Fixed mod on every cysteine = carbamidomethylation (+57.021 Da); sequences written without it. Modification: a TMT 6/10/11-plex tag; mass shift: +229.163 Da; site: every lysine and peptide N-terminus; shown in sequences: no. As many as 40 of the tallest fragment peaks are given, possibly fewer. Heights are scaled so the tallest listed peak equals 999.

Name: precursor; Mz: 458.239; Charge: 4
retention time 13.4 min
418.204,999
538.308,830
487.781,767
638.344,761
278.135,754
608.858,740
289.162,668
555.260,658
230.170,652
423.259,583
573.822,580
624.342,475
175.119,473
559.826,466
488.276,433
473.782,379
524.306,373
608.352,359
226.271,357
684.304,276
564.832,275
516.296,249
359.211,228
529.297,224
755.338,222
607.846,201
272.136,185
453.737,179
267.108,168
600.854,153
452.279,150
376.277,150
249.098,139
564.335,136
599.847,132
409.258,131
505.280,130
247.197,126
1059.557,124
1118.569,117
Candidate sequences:
  EEKETAEHENR [0.99]
Modified residues: only the fixed ones | Backbone bonds with an ion: 9 of 10 | From protein: Equilibrative nucleobase transporter 1 (SLC43A3, Q8NBI5) | Protein positions: 234-244 | Taxon: Homo sapiens | Neutral mass: 1828.927 Da | Order not fixed by the main ion series: E2-K3
Identified fragments: y1+ at 175.12; whole tag at 230.17; internal EH-H2O at 249.10; internal EH at 267.11; y2-NH3+ at 272.14; y4++ at 278.14; y2+ at 289.16; b1+ at 359.21; y3+ at 418.20; b3++ at 423.26; precursor-H2O++++ at 453.74; b4++ at 487.78; b5-H2O++ at 529.30; b5++ at 538.31; y4+ at 555.26; b6++ at 573.82; b7++ at 638.34; y5+ at 684.30; y6+ at 755.34

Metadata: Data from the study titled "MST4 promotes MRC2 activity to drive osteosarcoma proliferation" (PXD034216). The sample is from Homo sapiens. Recorded for this sample: strain: SaOS-2; material: osteosarcoma cells; tmt mix: MST4 overexpression and empty vector control, three replicates each. Proteins were digested with trypsin. Measured on Orbitrap Fusion (HCD).